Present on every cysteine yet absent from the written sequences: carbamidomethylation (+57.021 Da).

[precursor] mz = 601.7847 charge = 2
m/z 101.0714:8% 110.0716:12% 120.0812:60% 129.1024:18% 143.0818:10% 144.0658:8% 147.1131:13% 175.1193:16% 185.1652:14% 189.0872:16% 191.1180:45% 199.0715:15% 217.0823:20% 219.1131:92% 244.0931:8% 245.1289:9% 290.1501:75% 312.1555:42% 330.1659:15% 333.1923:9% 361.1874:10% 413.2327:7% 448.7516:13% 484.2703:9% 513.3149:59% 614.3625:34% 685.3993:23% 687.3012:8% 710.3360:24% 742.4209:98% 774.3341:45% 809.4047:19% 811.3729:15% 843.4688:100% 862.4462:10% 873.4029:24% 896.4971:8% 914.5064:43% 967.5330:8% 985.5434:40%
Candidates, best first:
* DTLVSYM[Oxidation]ETK 99%
PTMs: oxidation on M7; Formula: C51H83N11O20S; Error: +1.0 ppm; Intensity explained: 23%; Bond coverage: 5 of 9; Neutral mass: 1201.555 Da; Order taken from the database: D1-T2, Y6-T9
Explained peaks:
774.3341: y6
312.1555: b3-H2O
873.4029: y7
710.3360: y6-CH4SO
217.0823: b2
809.4047: y7-CH4SO
129.1024: y1-H2O
189.0872: a2
330.1659: b3
199.0715: b2-H2O
147.1131: y1
687.3012: y5
Probable co-eluting peptide: FAAATGATPIAGR/2 at m/z 602.33, with y1 175.1193, b2 219.1131, b3 290.1501, b4 361.1874, y5 513.3149, y6 614.3625, y7 685.3993, y8 742.4209, y9 843.4688, y10 914.5064, y11 985.5434

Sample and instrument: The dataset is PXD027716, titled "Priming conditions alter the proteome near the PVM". Taxonomy: Mus musculus. Peptides were produced with trypsin as the protease. Run on Q Exactive HF, fragmented with HCD.